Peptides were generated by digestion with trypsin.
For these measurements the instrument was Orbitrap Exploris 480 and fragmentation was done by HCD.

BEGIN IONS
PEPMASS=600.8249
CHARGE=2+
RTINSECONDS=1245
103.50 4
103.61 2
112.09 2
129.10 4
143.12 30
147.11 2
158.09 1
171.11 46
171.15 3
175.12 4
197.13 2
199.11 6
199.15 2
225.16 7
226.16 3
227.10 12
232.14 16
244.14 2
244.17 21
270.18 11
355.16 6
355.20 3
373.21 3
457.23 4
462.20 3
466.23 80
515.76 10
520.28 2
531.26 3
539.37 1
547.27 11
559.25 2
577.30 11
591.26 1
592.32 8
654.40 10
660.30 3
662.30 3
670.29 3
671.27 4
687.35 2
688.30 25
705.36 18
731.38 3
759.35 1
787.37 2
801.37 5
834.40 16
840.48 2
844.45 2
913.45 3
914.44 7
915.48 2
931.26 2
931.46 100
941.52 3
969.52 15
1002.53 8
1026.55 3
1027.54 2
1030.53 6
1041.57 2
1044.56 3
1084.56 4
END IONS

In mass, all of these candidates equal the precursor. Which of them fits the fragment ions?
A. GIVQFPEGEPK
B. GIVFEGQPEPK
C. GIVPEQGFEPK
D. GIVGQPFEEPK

C, i.e. GIVPEQGFEPK.

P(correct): 0.90
Interpreted peaks: y8 (931.46), y8(2+) (466.23), b2 (171.11), a2 (143.12), int PEQGFE (688.30), y2 (244.17), y6 (705.36), y7 (834.40), int PE (227.10), b3 (270.18), y5 (577.30), y9(2+) (515.76), y9 (1030.53), int PE-28 (199.11), int PEQ (355.16), y8-18(2+) (457.23), y1-18 (129.10), y8-18 (913.45), int EQGF (462.20), y3 (373.21), y2-18 (226.16), y6-18 (687.35), int PEQGF (559.25), y1 (147.11), y4 (520.28), int VP (197.13)